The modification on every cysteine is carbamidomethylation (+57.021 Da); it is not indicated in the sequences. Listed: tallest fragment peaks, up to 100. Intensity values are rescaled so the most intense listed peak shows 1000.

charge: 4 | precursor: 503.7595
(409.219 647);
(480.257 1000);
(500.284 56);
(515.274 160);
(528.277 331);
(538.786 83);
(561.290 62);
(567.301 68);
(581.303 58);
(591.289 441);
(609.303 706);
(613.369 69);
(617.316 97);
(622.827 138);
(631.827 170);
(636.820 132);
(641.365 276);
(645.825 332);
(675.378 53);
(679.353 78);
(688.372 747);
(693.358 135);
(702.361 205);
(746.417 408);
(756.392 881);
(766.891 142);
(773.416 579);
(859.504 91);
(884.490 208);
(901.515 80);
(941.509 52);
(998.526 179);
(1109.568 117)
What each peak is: {"409.219": "y_3", "480.257": "y_4", "609.303": "y_5", "528.277": "b_4", "641.365": "b_5", "756.392": "b_6", "884.490": "b_7", "617.316": "b_10(2+)", "645.825": "b_11(2+)", "702.361": "b_12(2+)", "766.891": "b_13(2+)", "591.289": "y_5-18", "515.274": "b_8-18(2+)", "636.820": "b_11-18(2+)", "693.358": "b_12-18(2+)", "500.284": "a_4", "613.369": "a_5"}
Candidate: LREEIDKYEGGLEAFSR
Reliability: high, 99%
Competing matches: none
PTMs: none; Molecular formula: C88H138N24O30; Calculated mass: 2011.0011 Da; Matched intensity: 66%; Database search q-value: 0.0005; Order not shown by the fragments: L1-E4, Y8-G10, F15-R17

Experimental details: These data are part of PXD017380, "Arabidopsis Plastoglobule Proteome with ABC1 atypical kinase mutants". The biological material was derived from Arabidopsis thaliana. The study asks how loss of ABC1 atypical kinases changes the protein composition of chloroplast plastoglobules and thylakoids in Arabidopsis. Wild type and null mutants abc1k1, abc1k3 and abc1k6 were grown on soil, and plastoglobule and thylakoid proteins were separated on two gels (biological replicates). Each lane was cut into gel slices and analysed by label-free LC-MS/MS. Conditions of this sample: strain: Col-0; time: 2.5 weeks growth; medium: soil, 16 hour photoperiod. Protease: trypsin. MS instrument: Q Exactive.